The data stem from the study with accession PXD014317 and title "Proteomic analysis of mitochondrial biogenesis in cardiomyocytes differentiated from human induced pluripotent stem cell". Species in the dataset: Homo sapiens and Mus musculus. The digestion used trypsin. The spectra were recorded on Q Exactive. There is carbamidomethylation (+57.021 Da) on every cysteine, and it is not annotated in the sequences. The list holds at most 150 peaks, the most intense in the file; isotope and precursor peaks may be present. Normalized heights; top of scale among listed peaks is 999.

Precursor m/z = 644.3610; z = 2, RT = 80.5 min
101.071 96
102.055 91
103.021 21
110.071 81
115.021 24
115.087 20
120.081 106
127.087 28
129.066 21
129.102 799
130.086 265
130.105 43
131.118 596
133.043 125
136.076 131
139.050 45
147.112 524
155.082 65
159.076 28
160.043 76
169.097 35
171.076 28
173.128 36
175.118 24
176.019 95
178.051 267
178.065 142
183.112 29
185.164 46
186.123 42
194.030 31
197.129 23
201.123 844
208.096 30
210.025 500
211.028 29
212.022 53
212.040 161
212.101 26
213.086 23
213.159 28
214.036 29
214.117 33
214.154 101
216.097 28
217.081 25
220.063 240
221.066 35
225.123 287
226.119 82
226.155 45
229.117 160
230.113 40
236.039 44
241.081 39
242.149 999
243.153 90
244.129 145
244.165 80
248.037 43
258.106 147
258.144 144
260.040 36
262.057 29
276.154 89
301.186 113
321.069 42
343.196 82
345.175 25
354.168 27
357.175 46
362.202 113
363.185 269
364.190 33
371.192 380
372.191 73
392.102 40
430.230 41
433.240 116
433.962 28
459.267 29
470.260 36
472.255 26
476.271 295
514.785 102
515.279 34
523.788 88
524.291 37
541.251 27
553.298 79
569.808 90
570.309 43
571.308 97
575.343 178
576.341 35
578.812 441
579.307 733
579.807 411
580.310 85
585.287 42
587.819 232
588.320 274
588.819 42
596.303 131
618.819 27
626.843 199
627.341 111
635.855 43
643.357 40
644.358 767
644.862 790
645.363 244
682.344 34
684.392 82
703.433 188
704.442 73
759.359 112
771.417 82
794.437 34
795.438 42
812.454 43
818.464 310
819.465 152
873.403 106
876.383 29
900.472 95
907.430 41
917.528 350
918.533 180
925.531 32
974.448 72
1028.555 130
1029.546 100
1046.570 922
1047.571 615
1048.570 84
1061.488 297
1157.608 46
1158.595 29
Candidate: LQEELAKLSEK
Confidence in the match: 99%
Next best: none
Elemental formula: C56H98N14O20
Error: -0.6 ppm
Share of listed intensity explained: 63%
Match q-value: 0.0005
Observed mass: 1286.707 Da
Interpreted peaks:
242.149,b2+
1046.570,y9+
201.123,internal LS
129.102,y1-H2O+
644.862,p++ isotope
644.358,p++
579.307,y10-NH3++
1047.571,y9+ isotope
147.112,y1+
578.812,y10-H2O++
579.807,y10-NH3++ isotope
371.192,b3+
917.528,y8+
476.271,y4+
225.123,b2-NH3+
588.320,y10++ isotope
363.185,y3+
130.086,y1-NH3+
645.363,p++ 2nd isotope
587.819,y10++
918.533,y8+ isotope
258.106,internal QE
258.144,y2-H2O+
1028.555,y9-H2O+
514.785,y9-H2O++
214.154,a2+
1029.546,y9-NH3+
571.308,b10++
101.071,immonium Q
102.055,immonium E
243.153,b2+ isotope
276.154,y2+
523.788,y9++
580.310,y10-NH3++ 2nd isotope
1048.570,y9+ 2nd isotope
343.196,a3+
372.191,b3+ isotope
1157.608,y10-NH3+
130.105,y1-H2O+ isotope
812.454,b7+
588.819,y10++ 2nd isotope
230.113,internal QE-CO
524.291,y9++ isotope
173.128,internal LS-CO
515.279,y9-NH3++
794.437,b7-H2O+
364.190,y3+ isotope
925.531,b8+
183.112,internal LS-H2O
459.267,y8++
354.168,b3-NH3+
345.175,y3-H2O+
217.081,internal SE
Probably co-isolated: DISTNYYASQK [z=2] - b2+ 229.117, y3+ 362.202, y4+ 433.240, y5+ 596.303, y7+ 873.403, y9+ 1061.488